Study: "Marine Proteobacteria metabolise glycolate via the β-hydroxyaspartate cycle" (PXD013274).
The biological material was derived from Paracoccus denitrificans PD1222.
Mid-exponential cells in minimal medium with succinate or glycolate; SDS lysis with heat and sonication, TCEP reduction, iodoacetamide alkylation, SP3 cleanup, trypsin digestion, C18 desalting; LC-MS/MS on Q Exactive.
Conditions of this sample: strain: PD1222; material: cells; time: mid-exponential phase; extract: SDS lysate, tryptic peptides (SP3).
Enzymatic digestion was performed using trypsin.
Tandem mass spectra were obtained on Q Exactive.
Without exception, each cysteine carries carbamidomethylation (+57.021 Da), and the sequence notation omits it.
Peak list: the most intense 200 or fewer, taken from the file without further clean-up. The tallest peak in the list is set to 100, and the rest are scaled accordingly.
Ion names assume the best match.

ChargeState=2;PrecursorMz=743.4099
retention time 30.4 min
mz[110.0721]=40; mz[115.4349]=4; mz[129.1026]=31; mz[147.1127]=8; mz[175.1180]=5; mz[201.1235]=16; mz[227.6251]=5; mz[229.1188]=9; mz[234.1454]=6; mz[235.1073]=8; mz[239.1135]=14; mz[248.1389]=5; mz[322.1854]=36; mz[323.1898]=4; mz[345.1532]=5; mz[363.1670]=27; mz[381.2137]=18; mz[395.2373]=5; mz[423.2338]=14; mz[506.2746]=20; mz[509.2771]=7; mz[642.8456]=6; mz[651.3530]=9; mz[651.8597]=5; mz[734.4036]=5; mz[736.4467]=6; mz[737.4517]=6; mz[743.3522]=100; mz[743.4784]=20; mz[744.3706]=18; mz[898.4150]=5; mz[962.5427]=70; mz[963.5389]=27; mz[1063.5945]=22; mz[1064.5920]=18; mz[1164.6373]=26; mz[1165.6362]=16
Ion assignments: 175.1180 (y(1) +R), 736.4467 (y(6)), 962.5427 (y(8) +PE), 1063.5945 (y(9) +T), 1164.6373 (y(10) +T), 651.3530 (y(11) 2+ +H), 322.1854 (b(3) +LAH), 423.2338 (b(4) +T), 509.2771 (y(4)-NH3), 642.8456 (y(11)-NH3 2+), 506.2746 (b(5)-H2O), 395.2373 (a(4)), 734.4036 (prec-H2O 2+), 239.1135 (int(HT)), 110.0721 (immonium H), 323.1898 (b(3) 13C), 651.8597 (y(11) 2+ 13C), 963.5389 (y(8) 13C), 1064.5920 (y(9) 13C), 1165.6362 (y(10) 13C)
Possible sequences:
1. LAHTTPEPITLHR - high
Modifications: none; Molecular formula: C66H108N20O19; Calculated monoisotopic mass: 1484.8100 Da; Error: -3.2 ppm; Share of listed intensity explained: 55%; Bonds covered: 6 of 12; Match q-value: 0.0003; Protein's organism: Paracoccus denitrificans; Measured neutral mass: 1484.805 Da; Residues whose order the peaks leave open: L1-A2, P6-E7, P8-H12